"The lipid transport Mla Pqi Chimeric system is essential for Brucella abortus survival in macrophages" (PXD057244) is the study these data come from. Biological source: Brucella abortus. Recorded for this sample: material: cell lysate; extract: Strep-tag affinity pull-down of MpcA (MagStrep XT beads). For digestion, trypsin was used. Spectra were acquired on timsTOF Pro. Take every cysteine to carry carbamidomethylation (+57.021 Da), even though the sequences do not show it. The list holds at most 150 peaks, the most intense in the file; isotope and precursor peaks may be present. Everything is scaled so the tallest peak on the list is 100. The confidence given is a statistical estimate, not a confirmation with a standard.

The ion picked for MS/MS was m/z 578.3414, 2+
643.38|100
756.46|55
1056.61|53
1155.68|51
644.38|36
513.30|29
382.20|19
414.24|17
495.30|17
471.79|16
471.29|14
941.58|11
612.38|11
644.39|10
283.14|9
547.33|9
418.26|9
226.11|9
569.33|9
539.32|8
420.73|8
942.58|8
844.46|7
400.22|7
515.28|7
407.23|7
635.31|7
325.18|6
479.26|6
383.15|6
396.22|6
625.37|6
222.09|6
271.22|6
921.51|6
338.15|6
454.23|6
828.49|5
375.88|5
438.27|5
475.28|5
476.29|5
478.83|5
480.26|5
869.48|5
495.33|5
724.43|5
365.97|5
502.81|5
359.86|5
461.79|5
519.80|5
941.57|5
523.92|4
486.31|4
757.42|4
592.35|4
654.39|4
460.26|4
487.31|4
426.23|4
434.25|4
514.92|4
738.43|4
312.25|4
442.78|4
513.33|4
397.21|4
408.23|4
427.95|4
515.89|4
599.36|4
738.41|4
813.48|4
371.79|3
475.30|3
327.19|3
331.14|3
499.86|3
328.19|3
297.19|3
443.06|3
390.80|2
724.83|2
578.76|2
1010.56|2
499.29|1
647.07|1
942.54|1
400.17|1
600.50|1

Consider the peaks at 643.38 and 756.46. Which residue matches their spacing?
The residue matching the gap of 113.08 is leucine or isoleucine (L/I), residue mass 113.08.

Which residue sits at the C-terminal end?
The residue is lysine (K).

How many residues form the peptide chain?
Its length is 12 residues.

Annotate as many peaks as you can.
475.28 [y5] | 643.38 [y7] | 756.46 [y8] | 442.78 [y9++] | 941.58 [y10] | 471.29 [y10++] | 1056.61 [y11] | 400.22 [b4] | 513.30 [b5] | 738.41 [b8] | 625.37 [y7-H2O] | 519.80 [y11-H2O++] | 382.20 [b4-H2O] | 495.30 [b5-H2O] | 592.35 [b6-H2O] | 921.51 [b10-NH3] | 569.33 [parent-H2O++] | 414.24 [int. DGKL] | 426.23 [int. PAGVT] | 471.79 [y10++ iso1] | 644.38 [y7 iso1] | 942.58 [y10 iso1]

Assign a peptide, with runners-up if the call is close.
VDGKLPAGVTAK, probability 99%

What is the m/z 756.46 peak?
m/z 756.46 is labelled y8, which refers to the last 8 residues (LPAGVTAK), charge 1+.

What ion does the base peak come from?
The signal at m/z 643.38 is annotated y7: the last 7 residues (PAGVTAK), charge 1+.